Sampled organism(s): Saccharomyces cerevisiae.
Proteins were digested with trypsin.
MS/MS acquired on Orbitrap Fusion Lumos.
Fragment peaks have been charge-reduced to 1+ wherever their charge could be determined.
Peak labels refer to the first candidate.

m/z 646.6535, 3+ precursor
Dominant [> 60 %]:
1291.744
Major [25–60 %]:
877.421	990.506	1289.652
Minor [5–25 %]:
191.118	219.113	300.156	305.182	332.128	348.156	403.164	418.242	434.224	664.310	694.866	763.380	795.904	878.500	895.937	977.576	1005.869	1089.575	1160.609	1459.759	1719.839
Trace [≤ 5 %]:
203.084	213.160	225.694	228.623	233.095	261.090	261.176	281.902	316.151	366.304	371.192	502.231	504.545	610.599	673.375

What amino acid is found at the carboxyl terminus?
Arginine, R.

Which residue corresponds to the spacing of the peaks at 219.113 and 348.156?
Peak-to-peak difference 129.043; matches glutamate (E), residue mass 129.043.

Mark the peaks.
{"990.506": "y8", "1289.652": "y11", "877.421": "y7", "191.118": "a2", "1160.609": "y10", "1459.759": "y13", "219.113": "b2", "348.156": "b3", "1719.839": "y15", "664.310": "y5", "332.128": "internal-AEM", "1089.575": "y9", "300.156": "internal-AVE", "763.380": "y6", "795.904": "y14++", "418.242": "y3", "694.866": "y12++", "895.937": "y16++", "403.164": "internal-AEMA", "233.095": "internal-EM-CO", "371.192": "internal-AVEA", "213.160": "internal-VI", "203.084": "internal-MA", "261.090": "internal-EM"}

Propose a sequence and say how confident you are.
{"FAEMAVEAVINVMDKDR": "99%"}

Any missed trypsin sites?
It contains 1, located after K15.

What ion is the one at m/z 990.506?
m/z 990.506 represents y8, namely the last 8 residues (INVMDKDR), charge 1+.

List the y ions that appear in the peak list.
y3, y5, y6, y7, y8, y9, y10, y11, y12, y13, y14, y15 and y16.

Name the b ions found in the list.
b2 and b3.